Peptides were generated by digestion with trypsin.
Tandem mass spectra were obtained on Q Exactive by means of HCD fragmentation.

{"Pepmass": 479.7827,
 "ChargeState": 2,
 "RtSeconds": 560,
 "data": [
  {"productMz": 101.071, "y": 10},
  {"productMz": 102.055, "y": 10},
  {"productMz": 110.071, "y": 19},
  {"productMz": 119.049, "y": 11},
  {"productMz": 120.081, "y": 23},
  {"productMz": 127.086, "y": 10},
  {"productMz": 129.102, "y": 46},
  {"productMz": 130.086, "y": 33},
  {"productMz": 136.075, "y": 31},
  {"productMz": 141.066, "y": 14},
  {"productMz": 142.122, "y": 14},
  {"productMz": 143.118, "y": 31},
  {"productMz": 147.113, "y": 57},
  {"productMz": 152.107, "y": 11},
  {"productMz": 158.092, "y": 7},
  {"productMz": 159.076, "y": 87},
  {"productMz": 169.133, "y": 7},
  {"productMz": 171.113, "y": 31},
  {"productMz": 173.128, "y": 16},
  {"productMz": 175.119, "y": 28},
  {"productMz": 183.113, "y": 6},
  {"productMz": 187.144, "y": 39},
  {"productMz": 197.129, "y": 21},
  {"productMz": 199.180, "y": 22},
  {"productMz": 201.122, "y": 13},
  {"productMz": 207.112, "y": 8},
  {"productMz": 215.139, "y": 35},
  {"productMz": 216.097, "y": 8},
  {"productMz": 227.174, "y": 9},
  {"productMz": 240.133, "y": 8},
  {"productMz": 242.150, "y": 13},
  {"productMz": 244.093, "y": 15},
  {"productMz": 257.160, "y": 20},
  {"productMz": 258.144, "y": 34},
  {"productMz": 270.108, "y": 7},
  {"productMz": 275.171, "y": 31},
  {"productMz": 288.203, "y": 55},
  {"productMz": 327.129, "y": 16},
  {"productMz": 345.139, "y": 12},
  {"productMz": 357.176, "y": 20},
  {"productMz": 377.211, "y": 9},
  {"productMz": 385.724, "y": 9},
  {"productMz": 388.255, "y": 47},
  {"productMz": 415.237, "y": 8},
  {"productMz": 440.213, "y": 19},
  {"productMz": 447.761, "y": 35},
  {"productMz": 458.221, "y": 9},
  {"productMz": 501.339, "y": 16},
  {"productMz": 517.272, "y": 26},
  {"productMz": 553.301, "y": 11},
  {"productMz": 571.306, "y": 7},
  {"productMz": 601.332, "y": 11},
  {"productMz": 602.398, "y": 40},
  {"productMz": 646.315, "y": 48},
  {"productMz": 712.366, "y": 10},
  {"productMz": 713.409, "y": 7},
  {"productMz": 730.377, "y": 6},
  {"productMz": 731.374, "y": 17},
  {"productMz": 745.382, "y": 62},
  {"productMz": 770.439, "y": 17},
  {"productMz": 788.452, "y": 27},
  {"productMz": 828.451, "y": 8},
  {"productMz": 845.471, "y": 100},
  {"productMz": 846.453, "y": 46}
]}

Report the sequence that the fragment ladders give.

Precursor: m/z 479.7827; charge: 2+; neutral mass: 957.551 Da.

y series (read from the C-terminus; start 19.018, water plus a proton):
y1 147.113: +128.095 = K
y2 275.171: +128.058 = Q
y3 388.255: +113.084 = L/I
y4 501.339: +113.084 = L/I
y6 788.452: +287.113 = a gap that could be T + W
y7 845.471: +57.019 = G
The last y ion falls 113.09 short of MH+, which corresponds to L/I

b ions: N-terminus first, starting mass one proton (1.007):
b2 171.113: +170.106 = a gap that could be A + V, or G + L/I
b3 357.176: +186.063 = E(+57.02)
b4 458.221: +101.045 = T
b5 571.306: +113.085 = L/I
Interval from the last b ion to the full peptide (MH+ less H2O): 369.24 = an open gap

Peptide match LGE[Carbamidomethyl]TILQK; calc. mass 957.549 Da. Note that the steps do not separate L from I.

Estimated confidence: fairly high
Fragment matches: 101.071 (imm(Q)), 129.102 (y1-H2O), 130.086 (y1-NH3), 143.118 (a2), 147.113 (y1), 171.113 (b2), 257.160 (y2-H2O), 258.144 (y2-NH3), 275.171 (y2), 327.129 (internal GE[Carbamidomethyl]T-H2O), 345.139 (internal GE[Carbamidomethyl]T), 357.176 (b3), 385.724 (y6-H2O++), 388.255 (y3), 440.213 (b4-H2O), 458.221 (b4), 501.339 (y4), 553.301 (b5-H2O), 571.306 (b5), 770.439 (y6-H2O), 788.452 (y6), 828.451 (y7-NH3), 845.471 (y7)